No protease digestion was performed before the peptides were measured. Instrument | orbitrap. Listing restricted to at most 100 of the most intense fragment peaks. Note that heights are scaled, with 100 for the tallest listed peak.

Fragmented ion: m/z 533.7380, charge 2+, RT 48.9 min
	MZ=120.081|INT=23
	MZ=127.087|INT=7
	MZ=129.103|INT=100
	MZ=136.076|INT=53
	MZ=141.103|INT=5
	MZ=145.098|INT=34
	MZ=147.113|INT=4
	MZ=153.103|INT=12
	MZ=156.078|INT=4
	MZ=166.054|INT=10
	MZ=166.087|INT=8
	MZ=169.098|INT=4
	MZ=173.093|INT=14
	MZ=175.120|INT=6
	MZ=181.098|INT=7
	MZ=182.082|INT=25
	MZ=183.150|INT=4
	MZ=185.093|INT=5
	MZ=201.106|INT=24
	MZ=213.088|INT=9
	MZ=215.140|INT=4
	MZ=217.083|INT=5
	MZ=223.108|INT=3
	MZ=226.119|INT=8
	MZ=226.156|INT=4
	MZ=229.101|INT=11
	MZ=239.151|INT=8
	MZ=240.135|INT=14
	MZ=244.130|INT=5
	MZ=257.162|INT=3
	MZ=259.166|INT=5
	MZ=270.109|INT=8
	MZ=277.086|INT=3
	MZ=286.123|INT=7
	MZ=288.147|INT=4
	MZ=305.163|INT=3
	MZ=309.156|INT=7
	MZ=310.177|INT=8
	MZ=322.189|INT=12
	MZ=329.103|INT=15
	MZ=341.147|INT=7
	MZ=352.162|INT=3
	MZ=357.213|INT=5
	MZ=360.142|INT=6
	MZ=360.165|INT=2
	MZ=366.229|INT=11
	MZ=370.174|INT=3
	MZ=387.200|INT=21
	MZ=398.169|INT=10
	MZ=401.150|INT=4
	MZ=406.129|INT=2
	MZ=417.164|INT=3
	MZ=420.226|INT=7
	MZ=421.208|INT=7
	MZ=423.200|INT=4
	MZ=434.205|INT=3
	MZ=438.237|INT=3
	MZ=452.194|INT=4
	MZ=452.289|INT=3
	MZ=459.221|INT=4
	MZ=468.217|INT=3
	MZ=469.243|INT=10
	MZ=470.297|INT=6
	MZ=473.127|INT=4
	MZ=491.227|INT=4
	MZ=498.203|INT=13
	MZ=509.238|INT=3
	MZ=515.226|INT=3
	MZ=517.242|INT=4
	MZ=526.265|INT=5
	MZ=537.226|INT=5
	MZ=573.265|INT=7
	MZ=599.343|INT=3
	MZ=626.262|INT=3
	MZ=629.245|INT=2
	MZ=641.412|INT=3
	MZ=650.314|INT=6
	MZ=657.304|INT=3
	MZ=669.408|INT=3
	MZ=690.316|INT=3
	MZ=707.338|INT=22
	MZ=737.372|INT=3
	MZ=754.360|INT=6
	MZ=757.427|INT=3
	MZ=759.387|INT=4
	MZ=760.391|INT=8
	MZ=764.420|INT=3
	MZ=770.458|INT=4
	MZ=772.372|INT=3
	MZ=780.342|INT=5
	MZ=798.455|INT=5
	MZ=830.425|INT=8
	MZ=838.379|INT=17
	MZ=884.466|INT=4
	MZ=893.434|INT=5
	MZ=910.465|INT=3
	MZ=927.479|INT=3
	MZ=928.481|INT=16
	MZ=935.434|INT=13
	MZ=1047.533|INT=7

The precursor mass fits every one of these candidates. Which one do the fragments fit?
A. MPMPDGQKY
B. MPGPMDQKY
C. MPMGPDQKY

Answer: C

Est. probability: 0.99
Ion assignments:
* 136.08 = imm. Y
* 182.08 = y1
* 201.11 = a2
* 707.34 = y6
* 838.38 = y7
* 935.43 = y8
* 498.20 = int PMGPD
* 229.10 = b2
* 469.24 = int PDQK
* 398.17 = int GPDQ
* 270.11 = int GPD
* 310.18 = y2
* 421.21 = y3-NH3
* 341.15 = int PDQ
* 286.12 = int PMG
* 420.23 = y3-H2O
* 650.31 = y5
* 360.14 = b3
* 401.15 = int MGPD
* 438.24 = y3
* 468.22 = y8++
* 690.32 = y6-NH3
* 417.16 = b4
* 626.26 = int PMGPDQ
* 629.25 = b6